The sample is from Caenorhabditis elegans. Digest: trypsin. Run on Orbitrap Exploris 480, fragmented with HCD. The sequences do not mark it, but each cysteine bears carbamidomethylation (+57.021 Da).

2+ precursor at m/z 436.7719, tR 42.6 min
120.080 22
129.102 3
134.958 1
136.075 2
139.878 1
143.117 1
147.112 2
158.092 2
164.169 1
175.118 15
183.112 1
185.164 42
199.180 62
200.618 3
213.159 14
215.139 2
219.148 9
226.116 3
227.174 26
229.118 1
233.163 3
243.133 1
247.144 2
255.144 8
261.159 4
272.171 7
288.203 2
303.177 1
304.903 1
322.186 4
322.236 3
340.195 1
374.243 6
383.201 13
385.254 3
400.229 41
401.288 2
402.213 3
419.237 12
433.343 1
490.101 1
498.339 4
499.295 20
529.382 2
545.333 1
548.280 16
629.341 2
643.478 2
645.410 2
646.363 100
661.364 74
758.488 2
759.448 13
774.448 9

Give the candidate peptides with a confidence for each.
LLFNIPR (confidence 99%)

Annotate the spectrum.
120.080 imm F, 158.092 y1-NH3, 175.118 y1, 199.180 a2, 227.174 b2, 233.163 LF-CO internal, 255.144 y2-NH3, 261.159 LF internal, 272.171 y2, 374.243 b3, 385.254 y3, 499.295 y4, 629.341 y5-NH3, 646.363 y5, 759.448 y6

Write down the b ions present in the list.
b2 and b3.

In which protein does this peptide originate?
F-box domain-containing protein (CELE_T27A1.3, A0A0M7RF51), residues 244 to 250.

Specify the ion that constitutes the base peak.
The peak at m/z 646.363 is y5: the last 5 residues (FNIPR), charge 1+.